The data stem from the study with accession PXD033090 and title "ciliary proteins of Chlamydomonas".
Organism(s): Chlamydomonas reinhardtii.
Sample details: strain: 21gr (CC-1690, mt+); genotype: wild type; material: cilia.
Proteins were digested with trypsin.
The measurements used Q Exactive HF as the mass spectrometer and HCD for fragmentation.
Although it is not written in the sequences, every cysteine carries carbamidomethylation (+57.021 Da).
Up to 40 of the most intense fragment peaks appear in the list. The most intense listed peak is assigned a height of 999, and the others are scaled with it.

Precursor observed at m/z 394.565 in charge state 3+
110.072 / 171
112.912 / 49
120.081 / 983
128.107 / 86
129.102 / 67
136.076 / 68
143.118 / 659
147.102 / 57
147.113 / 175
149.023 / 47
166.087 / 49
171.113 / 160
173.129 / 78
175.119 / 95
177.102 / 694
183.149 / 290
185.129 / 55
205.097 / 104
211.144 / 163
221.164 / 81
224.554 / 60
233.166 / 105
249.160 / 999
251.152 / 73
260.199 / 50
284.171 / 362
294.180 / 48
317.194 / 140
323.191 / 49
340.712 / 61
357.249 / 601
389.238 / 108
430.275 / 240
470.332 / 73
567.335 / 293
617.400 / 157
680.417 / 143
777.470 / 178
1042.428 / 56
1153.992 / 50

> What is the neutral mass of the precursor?
In daltons, 1180.673, from (m/z − 1.00728) × 3.

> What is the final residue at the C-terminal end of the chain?
R (arginine).

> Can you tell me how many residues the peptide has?
The peptide has 11 residues.

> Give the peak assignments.
ion	m/z
F immonium	120.081
a2	177.102
y5(2+)	284.171
y5	567.335
internal PL-28	183.149
y4	430.275
y7	777.470
H immonium	110.072
internal PL	211.144
y6	680.417
y3	317.194
y7(2+)	389.238
b2	205.097
y1	175.119
y6(2+)	340.712
internal LA	185.129

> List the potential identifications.
GFVTPLHLAAR
ID confidence: 99%
Could also be: none found